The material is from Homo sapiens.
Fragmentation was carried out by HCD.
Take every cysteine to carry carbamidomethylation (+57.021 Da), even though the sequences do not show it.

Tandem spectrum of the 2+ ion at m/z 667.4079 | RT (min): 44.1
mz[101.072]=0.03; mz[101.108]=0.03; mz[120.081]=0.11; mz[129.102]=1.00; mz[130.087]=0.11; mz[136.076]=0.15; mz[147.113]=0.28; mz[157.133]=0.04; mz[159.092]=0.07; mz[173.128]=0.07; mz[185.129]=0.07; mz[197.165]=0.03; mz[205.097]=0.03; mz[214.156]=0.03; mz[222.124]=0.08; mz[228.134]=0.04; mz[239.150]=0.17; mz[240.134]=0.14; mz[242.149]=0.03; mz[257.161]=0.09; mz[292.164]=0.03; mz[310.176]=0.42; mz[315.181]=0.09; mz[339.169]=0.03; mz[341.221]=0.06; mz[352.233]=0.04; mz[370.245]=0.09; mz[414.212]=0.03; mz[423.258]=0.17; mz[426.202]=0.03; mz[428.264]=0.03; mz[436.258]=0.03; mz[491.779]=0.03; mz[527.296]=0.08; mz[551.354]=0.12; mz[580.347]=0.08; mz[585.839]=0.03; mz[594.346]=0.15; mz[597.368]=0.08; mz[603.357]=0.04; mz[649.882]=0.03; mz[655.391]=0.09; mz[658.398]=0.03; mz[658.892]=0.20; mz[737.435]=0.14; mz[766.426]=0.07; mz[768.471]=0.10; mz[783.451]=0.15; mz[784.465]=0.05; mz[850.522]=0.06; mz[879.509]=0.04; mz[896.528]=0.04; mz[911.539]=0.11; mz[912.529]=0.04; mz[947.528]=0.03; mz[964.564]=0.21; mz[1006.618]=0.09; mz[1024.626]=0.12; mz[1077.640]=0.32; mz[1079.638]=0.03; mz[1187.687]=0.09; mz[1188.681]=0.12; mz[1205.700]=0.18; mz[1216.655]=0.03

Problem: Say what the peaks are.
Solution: [(101.072, "imm. Q"), (101.108, "a1"), (129.102, "y1-H2O"), (130.087, "y1-NH3"), (136.076, "imm. Y"), (147.113, "y1"), (159.092, "imm. W"), (214.156, "internal-QI-CO"), (228.134, "internal-IN"), (239.150, "b2-H2O"), (240.134, "b2-NH3"), (242.149, "internal-QI"), (257.161, "b2"), (292.164, "y2-H2O"), (310.176, "y2"), (315.181, "internal-WK"), (352.233, "b3-H2O"), (370.245, "b3"), (414.212, "internal-NLW"), (423.258, "y3"), (428.264, "internal-LWK"), (527.296, "internal-INLW"), (551.354, "y4"), (580.347, "b5-NH3"), (585.839, "b9-NH3^2"), (594.346, "b9^2"), (597.368, "b5"), (603.357, "y9^2"), (658.398, "precursor-H2O^2"), (658.892, "precursor-NH3^2"), (737.435, "y5"), (766.426, "b6-NH3"), (783.451, "b6"), (850.522, "y6"), (911.539, "b7"), (947.528, "y7-NH3"), (964.564, "y7"), (1006.618, "b8-H2O"), (1024.626, "b8"), (1077.640, "y8"), (1187.687, "b9"), (1188.681, "y9-NH3"), (1205.700, "y9")]

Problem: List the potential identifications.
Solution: KQINLWKIYK (almost certain, 99%)

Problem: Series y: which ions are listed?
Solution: y1, y2, y3, y4, y5, y6, y7, y8 and y9.

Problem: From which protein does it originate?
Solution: AT-rich interactive domain-containing protein 5A (ARID5A, Q03989), residues 85 to 94.

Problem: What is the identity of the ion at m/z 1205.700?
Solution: The m/z 1205.700 peak is y9, meaning the last 9 residues (QINLWKIYK), charge 1+.